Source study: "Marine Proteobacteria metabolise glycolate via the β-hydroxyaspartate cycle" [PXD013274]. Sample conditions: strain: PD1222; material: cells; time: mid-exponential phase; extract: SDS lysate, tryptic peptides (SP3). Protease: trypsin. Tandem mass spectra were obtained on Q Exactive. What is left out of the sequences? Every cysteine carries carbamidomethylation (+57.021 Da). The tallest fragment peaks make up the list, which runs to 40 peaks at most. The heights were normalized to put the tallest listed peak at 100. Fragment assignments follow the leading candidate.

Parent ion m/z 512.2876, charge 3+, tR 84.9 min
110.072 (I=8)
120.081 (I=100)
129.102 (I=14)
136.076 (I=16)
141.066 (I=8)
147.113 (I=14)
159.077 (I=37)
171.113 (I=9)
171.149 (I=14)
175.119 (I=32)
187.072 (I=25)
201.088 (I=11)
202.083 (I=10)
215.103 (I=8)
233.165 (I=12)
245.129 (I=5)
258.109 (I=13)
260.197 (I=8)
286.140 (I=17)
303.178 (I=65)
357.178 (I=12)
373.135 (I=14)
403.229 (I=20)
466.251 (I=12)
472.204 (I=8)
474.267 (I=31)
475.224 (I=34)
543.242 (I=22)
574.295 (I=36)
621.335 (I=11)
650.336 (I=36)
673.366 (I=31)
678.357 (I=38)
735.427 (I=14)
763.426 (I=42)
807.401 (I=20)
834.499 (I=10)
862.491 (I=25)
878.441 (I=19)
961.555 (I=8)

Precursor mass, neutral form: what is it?
1533.841 Da; that is (m/z − 1.00728) times 3.

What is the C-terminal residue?
Arginine, i.e. R.

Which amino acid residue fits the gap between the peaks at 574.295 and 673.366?
A residue mass of 99.068, that of valine (V), matches the observed gap of 99.071.

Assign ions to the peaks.
175.12 y(1)+
303.18 y(2)+
475.22 y(4)+
574.30 y(5)+
673.37 y(6)+
650.34 b(6)+
763.43 b(7)+
862.49 b(8)+
961.56 b(9)+
735.43 a(7)+
834.50 a(8)+
120.08 immonium F

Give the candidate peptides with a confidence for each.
{"RFGFAALVVVGDQR": "99%"}
Further peaks fit a co-eluting peptide: DAADVAIAEGFAVER (3+), giving b(2)+ 187.07, b(3)+ 258.11, b(4)+ 373.14, y(3)+ 403.23, b(5)+ 472.20, y(4)+ 474.27, b(6)+ 543.24, y(5)+ 621.34, y(6)+ 678.36, y(7)+ 807.40, y(8)+ 878.44